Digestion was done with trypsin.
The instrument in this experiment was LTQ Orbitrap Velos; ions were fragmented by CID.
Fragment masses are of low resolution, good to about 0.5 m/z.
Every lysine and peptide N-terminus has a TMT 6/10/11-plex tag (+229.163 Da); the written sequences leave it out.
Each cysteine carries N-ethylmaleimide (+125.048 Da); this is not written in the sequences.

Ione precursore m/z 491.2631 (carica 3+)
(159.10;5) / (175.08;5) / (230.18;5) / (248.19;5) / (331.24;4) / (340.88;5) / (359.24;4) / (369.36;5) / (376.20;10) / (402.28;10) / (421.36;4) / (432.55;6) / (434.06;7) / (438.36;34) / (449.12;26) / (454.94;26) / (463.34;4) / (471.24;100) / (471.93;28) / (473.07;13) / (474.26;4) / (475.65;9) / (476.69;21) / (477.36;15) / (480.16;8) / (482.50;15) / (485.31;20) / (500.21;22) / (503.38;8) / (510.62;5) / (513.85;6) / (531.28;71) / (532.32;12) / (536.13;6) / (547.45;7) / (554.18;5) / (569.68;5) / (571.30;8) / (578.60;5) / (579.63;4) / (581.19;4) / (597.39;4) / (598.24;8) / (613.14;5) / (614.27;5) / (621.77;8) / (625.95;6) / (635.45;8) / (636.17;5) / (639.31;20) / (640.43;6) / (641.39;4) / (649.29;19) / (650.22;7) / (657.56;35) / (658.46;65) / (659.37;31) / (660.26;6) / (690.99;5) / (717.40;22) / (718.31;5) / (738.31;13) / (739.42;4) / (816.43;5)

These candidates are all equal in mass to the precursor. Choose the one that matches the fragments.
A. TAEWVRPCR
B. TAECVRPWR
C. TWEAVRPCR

A, sequence TAEWVRPCR. Count of matched b and y ions: 11 for A, 9 for B and 7 for C.

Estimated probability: 0.99
Marked peaks: 159.10 Imm-W | 175.08 y1 | 331.24 b1 | 402.28 b2 | 471.24 y6 2+ | 485.31 precursor-H2O 3+ | 500.21 y3 | 503.38 a3 | 531.28 b3 | 532.32 b3 isotope | 571.30 y8 2+ | 639.31 y4-NH3 | 640.43 y4-NH3 isotope | 649.29 b8 2+ | 717.40 b4 | 718.31 b4 isotope | 816.43 b5